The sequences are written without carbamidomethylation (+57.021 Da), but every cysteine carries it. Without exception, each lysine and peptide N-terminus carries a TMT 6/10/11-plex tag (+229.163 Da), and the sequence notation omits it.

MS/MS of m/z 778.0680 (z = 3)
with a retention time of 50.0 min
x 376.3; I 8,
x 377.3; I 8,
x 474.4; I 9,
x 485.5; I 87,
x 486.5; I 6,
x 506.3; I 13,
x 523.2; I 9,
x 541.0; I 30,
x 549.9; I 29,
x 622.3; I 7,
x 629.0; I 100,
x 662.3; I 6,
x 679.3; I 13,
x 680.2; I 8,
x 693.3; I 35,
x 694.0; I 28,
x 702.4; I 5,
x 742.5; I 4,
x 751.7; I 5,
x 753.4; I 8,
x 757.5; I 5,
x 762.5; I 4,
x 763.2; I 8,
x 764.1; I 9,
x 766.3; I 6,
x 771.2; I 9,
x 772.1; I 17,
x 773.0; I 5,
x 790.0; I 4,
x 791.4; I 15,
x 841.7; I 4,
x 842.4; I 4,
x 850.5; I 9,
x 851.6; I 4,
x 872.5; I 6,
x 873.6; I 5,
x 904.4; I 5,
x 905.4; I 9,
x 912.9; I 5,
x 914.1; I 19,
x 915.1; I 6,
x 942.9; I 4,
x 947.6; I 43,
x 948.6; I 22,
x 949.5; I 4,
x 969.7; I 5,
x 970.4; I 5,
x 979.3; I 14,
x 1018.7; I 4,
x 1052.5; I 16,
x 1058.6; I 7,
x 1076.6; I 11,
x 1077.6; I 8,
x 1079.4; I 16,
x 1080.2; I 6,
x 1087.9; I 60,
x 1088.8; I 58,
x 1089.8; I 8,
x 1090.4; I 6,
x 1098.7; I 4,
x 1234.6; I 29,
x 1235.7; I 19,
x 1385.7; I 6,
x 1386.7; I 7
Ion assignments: -
Candidate peptides: none found
Observed mass: 2331.182 Da

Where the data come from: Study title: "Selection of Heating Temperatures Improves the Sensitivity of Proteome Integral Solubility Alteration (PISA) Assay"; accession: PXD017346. The sample under study is from Homo sapiens. The study evaluates how the choice of heating temperatures affects the sensitivity of the proteome integral solubility alteration (PISA) thermal shift assay. Human cell line lysate was treated with a ligand (here 10 mM NAD) or control, heated at selected temperatures (52 and 54 °C), and the soluble fractions were compared by TMT-based quantitative proteomics. Experimental condition: material: cell line lysate. Protein digestion was performed with trypsin. Data were collected with CID fragmentation on Orbitrap Fusion. The fragment scans are low resolution (about ±0.5 m/z).